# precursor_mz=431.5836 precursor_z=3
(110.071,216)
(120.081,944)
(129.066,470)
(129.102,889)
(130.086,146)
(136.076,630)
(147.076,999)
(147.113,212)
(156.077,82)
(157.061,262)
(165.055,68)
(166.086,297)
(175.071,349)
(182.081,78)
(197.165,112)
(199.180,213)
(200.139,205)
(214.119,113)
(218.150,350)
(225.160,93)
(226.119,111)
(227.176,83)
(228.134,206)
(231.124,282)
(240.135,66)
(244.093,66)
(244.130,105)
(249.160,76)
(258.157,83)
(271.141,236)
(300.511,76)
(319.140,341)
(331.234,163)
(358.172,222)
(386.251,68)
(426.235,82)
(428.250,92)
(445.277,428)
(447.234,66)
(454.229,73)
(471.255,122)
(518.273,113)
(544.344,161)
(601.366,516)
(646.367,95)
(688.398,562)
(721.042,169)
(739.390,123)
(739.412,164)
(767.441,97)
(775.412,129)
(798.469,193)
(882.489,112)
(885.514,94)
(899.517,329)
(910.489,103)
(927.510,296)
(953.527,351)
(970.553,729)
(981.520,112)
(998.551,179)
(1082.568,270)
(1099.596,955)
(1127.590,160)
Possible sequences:
1. KLIYEKAKHY [0.90]
Mods: none; Elemental formula: C62H97N15O15; Calculated monoisotopic mass: 1291.7289 Da; Error: +0.1 ppm; Matched intensity: 11%; Cleavages seen: 6 of 9; Protein: Large ribosomal subunit protein uL30 (RPL7, P18124); Precursor neutral mass: 1291.729 Da; Stretches of unproven order: K1-Y4
Peak labels: 110.071 (imm(H)), 136.076 (imm(Y)), 182.081 (y1), 225.160 (b2-NH3), 319.140 (y2), 447.234 (y3), 518.273 (y4), 646.367 (y5), 775.412 (y6)

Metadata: Material from Homo sapiens was analysed. Sample details: material: lung tumor tissue; clinical group: non-small cell lung carcinoma; extract: MHC class I immunoprecipitation (W6/32), eluted peptides. Digestion enzyme: none used. These spectra were measured on orbitrap.